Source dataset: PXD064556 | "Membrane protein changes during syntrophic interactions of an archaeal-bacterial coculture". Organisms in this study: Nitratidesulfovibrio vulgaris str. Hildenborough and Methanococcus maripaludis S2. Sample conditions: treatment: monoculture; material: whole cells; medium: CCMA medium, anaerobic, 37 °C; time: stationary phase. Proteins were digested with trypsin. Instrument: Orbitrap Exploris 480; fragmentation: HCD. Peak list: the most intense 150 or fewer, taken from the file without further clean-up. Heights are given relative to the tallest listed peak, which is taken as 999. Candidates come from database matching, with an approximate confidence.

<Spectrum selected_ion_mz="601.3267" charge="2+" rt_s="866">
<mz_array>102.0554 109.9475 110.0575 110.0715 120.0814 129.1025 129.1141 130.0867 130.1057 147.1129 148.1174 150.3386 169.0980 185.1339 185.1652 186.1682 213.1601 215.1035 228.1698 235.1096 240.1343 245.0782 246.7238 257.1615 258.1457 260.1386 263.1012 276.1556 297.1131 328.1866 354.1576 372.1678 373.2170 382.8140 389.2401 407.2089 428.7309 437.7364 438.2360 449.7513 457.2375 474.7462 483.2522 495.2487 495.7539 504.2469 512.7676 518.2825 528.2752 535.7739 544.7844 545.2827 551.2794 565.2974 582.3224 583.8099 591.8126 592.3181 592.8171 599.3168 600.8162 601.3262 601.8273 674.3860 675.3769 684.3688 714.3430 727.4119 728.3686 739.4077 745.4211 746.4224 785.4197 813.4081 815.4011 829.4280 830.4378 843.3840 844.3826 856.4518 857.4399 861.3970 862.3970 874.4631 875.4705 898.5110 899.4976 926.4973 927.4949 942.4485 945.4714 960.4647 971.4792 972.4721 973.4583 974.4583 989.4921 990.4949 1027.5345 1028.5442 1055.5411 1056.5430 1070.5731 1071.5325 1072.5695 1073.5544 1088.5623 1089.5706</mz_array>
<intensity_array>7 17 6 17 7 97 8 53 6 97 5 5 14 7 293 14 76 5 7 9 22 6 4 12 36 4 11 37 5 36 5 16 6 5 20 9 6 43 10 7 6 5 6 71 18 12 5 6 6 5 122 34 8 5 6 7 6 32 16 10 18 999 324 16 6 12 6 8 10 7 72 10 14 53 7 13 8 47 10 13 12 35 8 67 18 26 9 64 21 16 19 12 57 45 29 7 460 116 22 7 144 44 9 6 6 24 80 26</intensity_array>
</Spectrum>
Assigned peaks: 147.1129 [y1+ +K]; 276.1556 [y2+ +E]; 389.2401 [y3+ +L]; 518.2825 [y4+ +E]; 674.3860 [y5+ +R]; 745.4211 [y6+ +A]; 373.2170 [y6++]; 874.4631 [y7+ +E]; 437.7364 [y7++]; 989.4921 [y8+ +D]; 495.2487 [y8++]; 1088.5623 [y9+ +V]; 544.7844 [y9++]; 213.1601 [b2+ +LV]; 328.1866 [b3+ +D]; 684.3688 [b6+ +EAR]; 813.4081 [b7+ +E]; 407.2089 [b7++]; 926.4973 [b8+ +L]; 1055.5411 [b9+ +E]; 129.1025 [y1-H2O+]; 130.0867 [y1-NH3+]; 258.1457 [y2-H2O+]; 727.4119 [y6-H2O+]; 856.4518 [y7-H2O+]; 857.4399 [y7-NH3+]; 428.7309 [y7-H2O++]; 971.4792 [y8-H2O+]; 1071.5325 [y9-NH3+]; 535.7739 [y9-H2O++]; 185.1652 [a2+]; 785.4197 [a7+]; 592.3181 [prec-H2O++]; 601.3262 [prec++]; 215.1035 [int VD]; 245.0782 [int DE]; 528.2752 [int RELE]; 102.0554 [E immonium]; 129.1141 [R immonium]; 130.1057 [y1-H2O+ isotope]; 148.1174 [y1+ isotope]; 186.1682 [a2+ isotope]; 438.2360 [y7++ isotope]; 495.7539 [y8++ isotope]; 545.2827 [y9++ isotope]; 592.8171 [prec-H2O++ isotope]; 601.8273 [prec++ isotope]; 746.4224 [y6+ isotope]; 875.4705 [y7+ isotope]; 927.4949 [b8+ isotope]; 990.4949 [y8+ isotope]; 1056.5430 [b9+ isotope]; 1089.5706 [y9+ isotope]
Putative peptide: LVDEARELEK
Probability: 0.99
Lower-ranked matches: nothing close
Mods: none | Elemental formula: C51H88N14O19 | Error: +3.2 ppm | Bond coverage: 9 of 9 | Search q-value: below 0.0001 | Taxon: Methanococcus maripaludis | Measured neutral mass: 1200.639 Da | Stretches of unproven order: none